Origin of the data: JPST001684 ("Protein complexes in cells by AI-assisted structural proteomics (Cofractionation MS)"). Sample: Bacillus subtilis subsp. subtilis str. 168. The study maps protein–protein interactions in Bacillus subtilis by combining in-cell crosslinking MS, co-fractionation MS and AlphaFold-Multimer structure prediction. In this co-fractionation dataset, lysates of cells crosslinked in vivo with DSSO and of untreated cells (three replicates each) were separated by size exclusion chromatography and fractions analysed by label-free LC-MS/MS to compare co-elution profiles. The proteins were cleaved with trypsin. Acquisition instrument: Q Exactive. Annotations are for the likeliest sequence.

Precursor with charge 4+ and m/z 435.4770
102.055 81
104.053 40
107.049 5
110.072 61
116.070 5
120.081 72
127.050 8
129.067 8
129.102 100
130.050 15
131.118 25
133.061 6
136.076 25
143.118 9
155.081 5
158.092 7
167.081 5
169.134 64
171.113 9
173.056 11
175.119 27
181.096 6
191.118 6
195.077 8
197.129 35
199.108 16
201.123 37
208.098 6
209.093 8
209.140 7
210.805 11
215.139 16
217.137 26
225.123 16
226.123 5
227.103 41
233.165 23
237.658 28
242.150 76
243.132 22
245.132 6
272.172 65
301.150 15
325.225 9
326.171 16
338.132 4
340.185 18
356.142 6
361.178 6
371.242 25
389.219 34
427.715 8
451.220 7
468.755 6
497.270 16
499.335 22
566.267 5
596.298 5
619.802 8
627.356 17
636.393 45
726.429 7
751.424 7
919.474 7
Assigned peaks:
  175.119 y1
  272.172 y2
  371.242 y3
  499.335 y4
  636.393 y5
  751.424 y6
  468.755 y8(2+)
  242.150 b2
  389.219 b3
  158.092 y1-NH3
  919.474 y8-NH3
  225.123 b2-NH3
  325.225 KVP internal
  102.055 imm. E
  110.072 imm. H
  120.081 imm. F
Ranking: {"LQFIGDENADHKVPR": 0.99}
Chemical formula: C76H119N23O24 | Calculated monoisotopic mass: 1737.8798 Da | Precursor mass error: -0.5 ppm | Cleavages seen: 9 of 14 | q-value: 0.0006 | Order taken from the database: L1-Q2, I4-E7, N8-A9